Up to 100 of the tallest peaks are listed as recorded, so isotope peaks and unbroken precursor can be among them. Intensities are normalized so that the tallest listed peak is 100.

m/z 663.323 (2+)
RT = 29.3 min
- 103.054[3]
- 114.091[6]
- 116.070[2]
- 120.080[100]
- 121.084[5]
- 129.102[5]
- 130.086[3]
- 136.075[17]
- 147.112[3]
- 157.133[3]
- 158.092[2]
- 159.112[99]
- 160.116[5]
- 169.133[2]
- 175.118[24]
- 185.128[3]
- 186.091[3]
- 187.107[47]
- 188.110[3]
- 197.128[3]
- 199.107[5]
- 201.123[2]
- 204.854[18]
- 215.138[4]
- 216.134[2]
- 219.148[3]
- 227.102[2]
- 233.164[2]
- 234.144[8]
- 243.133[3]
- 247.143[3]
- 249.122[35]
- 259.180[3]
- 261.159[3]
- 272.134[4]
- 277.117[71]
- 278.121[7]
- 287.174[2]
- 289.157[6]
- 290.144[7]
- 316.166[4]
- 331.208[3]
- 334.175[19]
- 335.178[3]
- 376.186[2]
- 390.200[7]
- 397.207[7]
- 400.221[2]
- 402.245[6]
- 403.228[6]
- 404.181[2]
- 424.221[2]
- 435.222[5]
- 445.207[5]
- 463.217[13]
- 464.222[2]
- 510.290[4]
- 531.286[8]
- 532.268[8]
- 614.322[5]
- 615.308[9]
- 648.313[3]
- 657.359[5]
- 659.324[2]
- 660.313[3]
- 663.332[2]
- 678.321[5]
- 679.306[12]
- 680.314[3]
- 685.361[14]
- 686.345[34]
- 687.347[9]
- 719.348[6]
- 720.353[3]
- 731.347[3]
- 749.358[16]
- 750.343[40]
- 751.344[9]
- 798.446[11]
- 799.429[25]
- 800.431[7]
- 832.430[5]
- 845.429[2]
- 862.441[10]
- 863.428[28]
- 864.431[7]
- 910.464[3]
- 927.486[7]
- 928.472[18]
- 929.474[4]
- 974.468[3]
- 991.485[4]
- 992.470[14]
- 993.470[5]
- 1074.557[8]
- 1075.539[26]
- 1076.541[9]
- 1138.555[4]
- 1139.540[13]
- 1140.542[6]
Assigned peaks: no assignments
Leading candidate: no confident match
Precursor neutral mass: 1324.631 Da

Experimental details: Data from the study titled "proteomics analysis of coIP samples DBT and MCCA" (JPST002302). The sample originates from Mus musculus. The sample: treatment: anti-DBT antibody pull-down. Protease for the digest: trypsin. Acquisition: HCD on Q Exactive.